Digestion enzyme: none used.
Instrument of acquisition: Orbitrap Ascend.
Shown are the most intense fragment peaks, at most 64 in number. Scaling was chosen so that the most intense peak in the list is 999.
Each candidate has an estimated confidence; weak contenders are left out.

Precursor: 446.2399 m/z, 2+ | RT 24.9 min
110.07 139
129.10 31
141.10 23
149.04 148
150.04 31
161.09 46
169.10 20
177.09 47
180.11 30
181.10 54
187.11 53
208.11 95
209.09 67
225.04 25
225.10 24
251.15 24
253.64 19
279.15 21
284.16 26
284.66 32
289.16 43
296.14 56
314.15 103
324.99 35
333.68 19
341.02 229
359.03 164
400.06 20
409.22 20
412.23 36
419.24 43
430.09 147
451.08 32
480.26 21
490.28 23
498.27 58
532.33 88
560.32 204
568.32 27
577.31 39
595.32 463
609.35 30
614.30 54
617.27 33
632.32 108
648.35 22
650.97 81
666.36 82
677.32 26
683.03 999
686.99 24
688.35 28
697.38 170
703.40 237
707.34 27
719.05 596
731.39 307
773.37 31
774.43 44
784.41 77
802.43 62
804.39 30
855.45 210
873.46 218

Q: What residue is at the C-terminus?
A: Alanine, symbol A.

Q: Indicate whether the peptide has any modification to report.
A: No, none to report.

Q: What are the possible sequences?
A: QPAPAIHSA (very strong, 99%)

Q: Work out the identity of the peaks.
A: 110.07 (immonium H), 177.09 (y2), 208.11 (b2-H2O), 209.09 (b2-NH3), 279.15 (b3-H2O), 289.16 (y6-H2O 2+), 296.14 (y3-H2O), 314.15 (y3), 333.68 (y7 2+), 409.22 (y4-H2O), 419.24 (internal PAIH), 480.26 (y5-H2O), 498.27 (y5), 560.32 (b6-H2O), 577.31 (y6-H2O), 595.32 (y6), 648.35 (y7-H2O), 666.36 (y7), 697.38 (b7-H2O), 784.41 (b8-H2O), 802.43 (b8)

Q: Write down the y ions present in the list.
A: y2, y3, y5, y6 and y7.

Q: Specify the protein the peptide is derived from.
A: HEAT repeat-containing protein 5B (HEATR5B, Q9P2D3), residues 2053 to 2061.

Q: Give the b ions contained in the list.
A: b8.